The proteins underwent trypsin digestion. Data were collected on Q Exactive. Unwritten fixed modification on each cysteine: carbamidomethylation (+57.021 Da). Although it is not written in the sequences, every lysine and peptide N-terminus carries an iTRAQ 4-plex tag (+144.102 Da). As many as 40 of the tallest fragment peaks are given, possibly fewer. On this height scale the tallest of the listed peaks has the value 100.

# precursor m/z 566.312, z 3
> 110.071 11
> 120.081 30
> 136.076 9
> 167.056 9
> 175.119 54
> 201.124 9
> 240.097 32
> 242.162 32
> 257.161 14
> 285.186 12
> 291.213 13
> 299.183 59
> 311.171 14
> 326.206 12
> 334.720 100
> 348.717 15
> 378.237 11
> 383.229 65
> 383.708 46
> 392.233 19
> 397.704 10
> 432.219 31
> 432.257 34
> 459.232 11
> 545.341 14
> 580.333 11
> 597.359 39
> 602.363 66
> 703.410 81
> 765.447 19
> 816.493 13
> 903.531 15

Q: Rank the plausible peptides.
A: RLS[Phospho]NVSLTGLGTVR
How sure: 0.99
Other possibilities: none

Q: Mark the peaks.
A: 175.119 -> y_1 | 432.257 -> y_4 | 545.341 -> y_5 | 602.363 -> y_6 | 703.410 -> y_7 | 816.493 -> y_8 | 903.531 -> y_9 | 397.704 -> b_5++ | 257.161 -> y_2-NH3 | 242.162 -> b_3-H3PO4++ | 597.359 -> b_4-H3PO4 | 299.183 -> b_4-H3PO4++ | 348.717 -> b_5-H3PO4++ | 392.233 -> b_6-H3PO4++ | 432.219 -> b_6-H2O++ | 201.124 -> internal-SL

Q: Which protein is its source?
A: Serine/threonine-protein kinase D1 (Prkd1, Q62101), residues 201 to 214.

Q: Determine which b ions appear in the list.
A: b5.